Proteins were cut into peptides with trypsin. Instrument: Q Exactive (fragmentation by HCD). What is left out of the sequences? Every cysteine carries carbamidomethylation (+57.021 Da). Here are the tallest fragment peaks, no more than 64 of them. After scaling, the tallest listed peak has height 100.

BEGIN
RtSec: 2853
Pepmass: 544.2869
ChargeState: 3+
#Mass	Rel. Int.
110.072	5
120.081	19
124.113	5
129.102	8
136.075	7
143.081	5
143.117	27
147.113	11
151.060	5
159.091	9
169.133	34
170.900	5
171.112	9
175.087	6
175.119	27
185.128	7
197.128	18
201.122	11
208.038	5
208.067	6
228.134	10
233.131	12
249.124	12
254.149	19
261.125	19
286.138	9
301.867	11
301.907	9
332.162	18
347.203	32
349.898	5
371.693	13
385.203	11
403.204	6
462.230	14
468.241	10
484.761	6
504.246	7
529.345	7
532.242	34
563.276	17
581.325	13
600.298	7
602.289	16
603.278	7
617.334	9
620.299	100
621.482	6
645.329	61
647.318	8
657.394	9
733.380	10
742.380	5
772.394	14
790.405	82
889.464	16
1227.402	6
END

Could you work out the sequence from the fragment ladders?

The precursor's neutral mass is 1629.839 Da, given m/z 544.2869 and charge 3+.

y ladder as read from the C-terminus, with water plus a proton (19.018) as the base:
y1 175.119: +156.101 = R
y3 347.203: +172.084 = possibly A + T
y4 462.230: +115.027 = D
y5 563.276: +101.046 = T
y6 620.299: +57.023 = G
y7 733.380: +113.081 = L/I
y8 790.405: +57.025 = G
y9 889.464: +99.059 = V
Delta (MH+ - last y): 741.38 = an open gap

b ions in order from the N-terminus, measured from a proton (1.007):
b2 261.125: +260.118 = possibly L/I + M(+15.99), or P + Y
b3 332.162: +71.037 = A
b4 403.204: +71.042 = A
b5 532.242: +129.038 = E
b6 645.329: +113.087 = L/I
b7 742.380: +97.051 = P

Result: {260.118}AAELPVGLGTD{172.084}R, incomplete where a mass is shown. Read L as L or I.

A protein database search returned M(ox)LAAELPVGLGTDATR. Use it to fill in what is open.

Gap 260.118 -> M(ox)L (260.119)
Gap 172.084 -> AT (172.085)
Total: 1629.840 Da calculated, 1629.839 Da from the precursor.

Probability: 99%
Explained peaks: 620.299: y(6), 790.405: y(8), 645.329: b(6), 532.242: b(5), 347.203: y(3), 175.119: y(1), 143.117: internal GL-CO, 261.125: b(2), 254.149: internal PVG, 332.162: b(3), 197.128: b(2)-CH4SO, 563.276: y(5), 602.289: y(6)-H2O, 889.464: y(9), 772.394: y(8)-H2O, 462.230: y(4), 581.325: b(6)-CH4SO, 233.131: a(2), 733.380: y(7), 228.134: internal GLG, 468.241: b(5)-CH4SO, 171.112: internal GL, 617.334: a(6), 603.278: y(6)-NH3, 185.128: internal LA, 504.246: a(5), 484.761: y(10)-H2O 2+, 403.204: b(4), 143.081: internal AA, 742.380: b(7)